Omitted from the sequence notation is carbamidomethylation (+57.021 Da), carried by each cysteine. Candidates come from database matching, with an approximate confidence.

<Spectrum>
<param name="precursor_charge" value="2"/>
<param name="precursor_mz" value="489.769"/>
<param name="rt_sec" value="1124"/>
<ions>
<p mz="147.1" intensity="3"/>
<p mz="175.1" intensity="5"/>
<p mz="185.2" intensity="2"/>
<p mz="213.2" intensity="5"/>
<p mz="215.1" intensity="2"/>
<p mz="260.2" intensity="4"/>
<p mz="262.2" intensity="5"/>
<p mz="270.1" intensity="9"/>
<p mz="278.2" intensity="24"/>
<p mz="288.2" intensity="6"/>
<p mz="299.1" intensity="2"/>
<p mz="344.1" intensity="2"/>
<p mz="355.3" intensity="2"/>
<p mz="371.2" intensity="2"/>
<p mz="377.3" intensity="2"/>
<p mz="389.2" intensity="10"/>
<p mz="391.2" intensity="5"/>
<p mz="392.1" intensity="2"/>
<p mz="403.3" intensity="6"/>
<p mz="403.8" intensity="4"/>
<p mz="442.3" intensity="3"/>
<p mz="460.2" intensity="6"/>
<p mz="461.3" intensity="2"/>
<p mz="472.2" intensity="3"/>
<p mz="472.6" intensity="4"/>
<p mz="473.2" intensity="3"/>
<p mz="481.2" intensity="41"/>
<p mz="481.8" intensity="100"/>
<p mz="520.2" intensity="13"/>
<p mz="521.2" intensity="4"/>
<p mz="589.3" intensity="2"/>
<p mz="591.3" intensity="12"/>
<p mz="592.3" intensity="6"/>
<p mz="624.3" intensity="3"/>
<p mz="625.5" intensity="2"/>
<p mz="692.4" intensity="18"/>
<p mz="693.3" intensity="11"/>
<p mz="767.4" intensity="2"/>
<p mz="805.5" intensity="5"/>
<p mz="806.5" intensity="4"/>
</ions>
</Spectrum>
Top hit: FIEAKQSR
Reliability: probable
Modifications: none; Molecular formula: C43H71N13O13; Theoretical neutral mass: 977.5294 Da; Matched intensity: 15%; Bonds covered: 2 of 7; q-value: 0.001; From protein: cGMP-dependent protein kinase (AB1Y20_023528, A0AB34JF10); Taxon: Prymnesium parvum; Measured neutral mass: 977.523 Da; Order not fixed by the main ion series: F1-Q6
Labelled peaks: parent-18(2+) 481.2, y1 175.1, y2 262.2

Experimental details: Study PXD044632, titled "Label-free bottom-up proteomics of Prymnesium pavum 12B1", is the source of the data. Sample: Prymnesium parvum. The proteins had been digested by trypsin. Instrument = Orbitrap Fusion; fragmentation = CID. Fragment masses are of low resolution, good to about 0.5 m/z.